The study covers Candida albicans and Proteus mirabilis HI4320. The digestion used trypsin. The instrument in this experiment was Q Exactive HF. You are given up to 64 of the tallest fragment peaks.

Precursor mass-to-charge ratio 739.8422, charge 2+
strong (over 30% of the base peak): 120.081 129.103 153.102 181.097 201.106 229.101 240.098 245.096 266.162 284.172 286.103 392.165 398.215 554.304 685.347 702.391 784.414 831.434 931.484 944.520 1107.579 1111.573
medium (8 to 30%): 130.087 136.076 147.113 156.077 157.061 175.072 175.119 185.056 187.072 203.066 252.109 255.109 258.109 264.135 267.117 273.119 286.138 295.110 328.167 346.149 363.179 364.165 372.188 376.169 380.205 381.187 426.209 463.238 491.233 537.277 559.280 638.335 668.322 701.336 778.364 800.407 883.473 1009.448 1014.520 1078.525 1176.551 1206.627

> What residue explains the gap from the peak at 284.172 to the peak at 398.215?
The separation is 114.043, consistent with asparagine (N) at residue mass 114.043.

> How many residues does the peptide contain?
13 residues in total.

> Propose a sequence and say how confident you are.
DSTPM[Oxidation]FVMGVNHK (99%)

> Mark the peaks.
147.11  y1
284.17  y2
398.22  y3
554.30  y5
685.35  y6
784.41  y7
931.48  y8
1078.53  y9
203.07  b2
129.10  y1-18
130.09  y1-17
266.16  y2-18
380.21  y3-18
381.19  y3-17
537.28  y5-17
668.32  y6-17
1014.52  y9-64
1111.57  y10-64
185.06  b2-18
286.10  b3-18
175.07  a2
286.14  internal STP
392.17  internal PM[Oxidation]F
491.23  internal PM[Oxidation]FV
120.08  imm(F)

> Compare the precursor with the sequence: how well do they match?
A theoretical m/z of 739.8420 puts the error at +0.3 ppm.

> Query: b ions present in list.
b2.

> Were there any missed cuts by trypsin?
None were missed.

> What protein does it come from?
Glyceraldehyde-3-phosphate dehydrogenase (gapA, B4EXT7, Proteus mirabilis), residues 125 to 137.